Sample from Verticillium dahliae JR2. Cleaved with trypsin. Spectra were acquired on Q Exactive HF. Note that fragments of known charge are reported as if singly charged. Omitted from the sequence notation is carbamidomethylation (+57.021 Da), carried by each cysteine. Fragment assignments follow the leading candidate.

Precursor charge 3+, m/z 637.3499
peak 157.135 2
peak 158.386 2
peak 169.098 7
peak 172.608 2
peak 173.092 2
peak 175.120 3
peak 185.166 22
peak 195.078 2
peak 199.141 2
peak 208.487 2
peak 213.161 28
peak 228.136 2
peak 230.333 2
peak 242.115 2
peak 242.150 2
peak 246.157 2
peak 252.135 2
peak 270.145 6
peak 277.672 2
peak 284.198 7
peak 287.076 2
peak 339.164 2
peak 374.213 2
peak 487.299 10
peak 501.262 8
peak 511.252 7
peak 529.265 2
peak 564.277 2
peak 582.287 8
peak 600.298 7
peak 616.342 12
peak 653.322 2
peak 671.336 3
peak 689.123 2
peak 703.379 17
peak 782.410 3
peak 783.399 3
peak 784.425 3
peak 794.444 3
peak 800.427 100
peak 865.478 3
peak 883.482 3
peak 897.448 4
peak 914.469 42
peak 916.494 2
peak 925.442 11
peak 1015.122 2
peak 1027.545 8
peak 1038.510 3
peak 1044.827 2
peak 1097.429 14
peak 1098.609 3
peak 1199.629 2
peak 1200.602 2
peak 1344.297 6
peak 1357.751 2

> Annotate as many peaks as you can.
{"175.120": "y1 +R", "246.157": "y2 +A", "374.213": "y3 +Q", "487.299": "y4 +L", "616.342": "y5 +E", "703.379": "y6 +S", "800.427": "y7 +P", "914.469": "y8 +N", "1027.545": "y9 +I", "1098.609": "y10 +A", "1199.629": "y11 +T", "213.161": "b2 +IV", "284.198": "b3 +A", "883.482": "b10", "782.410": "y7-H2O", "783.399": "y7-NH3", "897.448": "y8-NH3", "794.444": "b9-H2O", "865.478": "b10-H2O", "185.166": "a2", "169.098": "internal-AP", "173.092": "internal-AT", "228.136": "internal-IN", "242.150": "internal-LQ", "252.135": "internal-PAT-H2O", "270.145": "internal-PAT", "529.265": "internal-PATSAT"}

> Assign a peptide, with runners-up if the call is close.
  IVAPATSATAINPSELQAR (confident, 99%)

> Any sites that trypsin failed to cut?
Missed sites: 0.

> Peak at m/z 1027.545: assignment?
At m/z 1027.545 the ion is y9, which denotes the last 9 residues (INPSELQAR), charge 1+.